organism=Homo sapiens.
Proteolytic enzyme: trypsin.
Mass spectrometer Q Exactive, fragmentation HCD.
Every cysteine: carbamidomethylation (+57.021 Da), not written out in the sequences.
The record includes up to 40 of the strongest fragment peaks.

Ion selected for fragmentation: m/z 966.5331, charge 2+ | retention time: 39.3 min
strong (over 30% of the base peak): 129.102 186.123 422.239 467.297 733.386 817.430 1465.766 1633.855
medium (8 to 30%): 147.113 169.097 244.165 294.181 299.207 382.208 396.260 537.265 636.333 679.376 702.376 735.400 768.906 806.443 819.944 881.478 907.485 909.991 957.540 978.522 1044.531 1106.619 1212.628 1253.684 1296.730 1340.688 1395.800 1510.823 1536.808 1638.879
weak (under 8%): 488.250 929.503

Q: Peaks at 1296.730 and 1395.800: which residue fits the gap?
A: With a residue mass of 99.068, valine (V) matches the gap of 99.070.

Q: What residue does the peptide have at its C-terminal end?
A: K (lysine).

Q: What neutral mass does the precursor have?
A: 1931.052 Da, calculated as (m/z − 1.00728) × 2.

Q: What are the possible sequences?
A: IGKPAPDFKATAVVDGAFK (confidence 0.99)

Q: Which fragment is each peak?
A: 129.102: y1-H2O; 147.113: y1; 169.097: int(PA); 186.123: int(GK); 294.181: y2; 299.207: b3; 396.260: b4; 422.239: y4; 467.297: b5; 488.250: int(PDFK); 537.265: y5; 636.333: y6; 679.376: b7; 733.386: y14++; 735.400: y7; 768.906: y15++; 806.443: y8; 817.430: y16++; 819.944: b17++; 881.478: y17++; 907.485: y9; 909.991: y18++; 978.522: y10; 1106.619: y11; 1253.684: y12; 1296.730: b13; 1395.800: b14; 1465.766: y14; 1510.823: b15; 1536.808: y15; 1633.855: y16; 1638.879: b17

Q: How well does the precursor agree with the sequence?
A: Error 0.0 ppm vs. calculated m/z 966.5331.